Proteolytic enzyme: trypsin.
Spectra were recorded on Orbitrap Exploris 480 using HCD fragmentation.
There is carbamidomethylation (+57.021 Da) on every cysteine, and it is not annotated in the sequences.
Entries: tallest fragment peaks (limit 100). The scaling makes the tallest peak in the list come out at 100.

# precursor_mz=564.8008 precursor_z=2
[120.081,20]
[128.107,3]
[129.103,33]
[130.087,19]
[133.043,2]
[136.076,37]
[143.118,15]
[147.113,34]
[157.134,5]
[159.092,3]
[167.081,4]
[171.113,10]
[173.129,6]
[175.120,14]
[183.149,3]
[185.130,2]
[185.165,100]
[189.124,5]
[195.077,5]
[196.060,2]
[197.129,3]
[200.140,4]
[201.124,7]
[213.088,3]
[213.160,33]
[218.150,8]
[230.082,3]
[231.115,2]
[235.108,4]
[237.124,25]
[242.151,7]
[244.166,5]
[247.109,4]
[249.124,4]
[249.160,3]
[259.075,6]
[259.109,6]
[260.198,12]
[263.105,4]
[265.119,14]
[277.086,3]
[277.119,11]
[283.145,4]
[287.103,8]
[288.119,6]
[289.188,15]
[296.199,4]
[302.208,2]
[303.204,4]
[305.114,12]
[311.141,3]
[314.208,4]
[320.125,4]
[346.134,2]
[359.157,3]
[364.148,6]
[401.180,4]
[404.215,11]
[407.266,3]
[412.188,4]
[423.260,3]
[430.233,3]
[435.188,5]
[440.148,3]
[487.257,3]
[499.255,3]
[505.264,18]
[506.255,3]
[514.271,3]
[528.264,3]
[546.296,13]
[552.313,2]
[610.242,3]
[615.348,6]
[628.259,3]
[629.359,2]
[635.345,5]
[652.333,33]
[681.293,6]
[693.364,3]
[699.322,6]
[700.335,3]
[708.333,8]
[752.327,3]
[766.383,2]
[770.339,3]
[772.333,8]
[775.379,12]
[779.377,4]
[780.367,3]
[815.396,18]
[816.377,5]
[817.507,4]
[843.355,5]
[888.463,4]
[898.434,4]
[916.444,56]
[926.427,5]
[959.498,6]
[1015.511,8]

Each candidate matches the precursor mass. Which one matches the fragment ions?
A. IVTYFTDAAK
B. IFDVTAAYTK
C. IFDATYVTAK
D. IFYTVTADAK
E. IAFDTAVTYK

A; IVTYFTDAAK. The number of matched b and y ions is 11 for A, 2 for B, 3 for C, 5 for D and 3 for E.

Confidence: almost certain
Assigned peaks: 120.081 imm F | 129.103 y1-H2O | 130.087 y1-NH3 | 136.076 imm Y | 147.113 y1 | 185.165 a2 | 200.140 y2-H2O | 201.124 y2-NH3 | 213.160 b2 | 218.150 y2 | 231.115 int(FT-H2O) | 237.124 int(TY-CO) | 247.109 int(TY-H2O) | 249.124 int(FT) | 265.119 int(TY) | 283.145 int(YF-CO) | 288.119 int(TDA) | 289.188 y3 | 296.199 b3-H2O | 311.141 int(YF) | 314.208 b3 | 359.157 int(TDAA) | 364.148 int(FTD) | 404.215 y4 | 412.188 int(TYF) | 435.188 int(FTDA) | 487.257 y5-H2O | 499.255 y9-H2O++ | 505.264 y5 | 652.333 y6 | 815.396 y7 | 898.434 y8-H2O | 916.444 y8 | 1015.511 y9
Probably co-isolated: GIALCGLNSPK (2+), giving 171.113 b2 | 242.151 b3 | 244.166 y2 | 615.348 y6 | 775.379 y7 | 888.463 y8 | 959.498 y9